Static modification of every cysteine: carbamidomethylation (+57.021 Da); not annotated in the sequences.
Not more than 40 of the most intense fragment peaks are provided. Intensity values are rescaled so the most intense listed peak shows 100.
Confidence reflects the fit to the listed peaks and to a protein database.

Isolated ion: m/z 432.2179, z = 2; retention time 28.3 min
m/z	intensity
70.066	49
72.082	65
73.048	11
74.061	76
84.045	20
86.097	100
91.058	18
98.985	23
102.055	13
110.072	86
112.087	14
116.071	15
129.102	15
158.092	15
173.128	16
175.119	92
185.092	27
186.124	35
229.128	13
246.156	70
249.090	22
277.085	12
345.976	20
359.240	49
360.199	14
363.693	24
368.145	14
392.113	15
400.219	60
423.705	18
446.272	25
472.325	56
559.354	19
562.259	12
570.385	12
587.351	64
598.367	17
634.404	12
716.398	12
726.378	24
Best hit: M[Oxidation]DELLAR [low] / M[Oxidation]EDLLAR [low]
Two adjacent residues could be the other way round.
Assignments (first sequence): 84.045 is immonium E-18, 86.097 is immonium L/I, 102.055 is immonium E, 112.087 is immonium R-17, 158.092 is y1-17, 175.119 is y1, 229.128 is y2-17, 246.156 is y2, 359.240 is y3, 392.113 is b3, 400.219 is precursor-64^2, 423.705 is precursor-17^2, 472.325 is y4, 716.398 is y6

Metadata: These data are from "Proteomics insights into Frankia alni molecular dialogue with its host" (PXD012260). The analysed material came from Frankia alni ACN14a. Proteolytic enzyme: trypsin. Measurements were performed with Q Exactive as the instrument.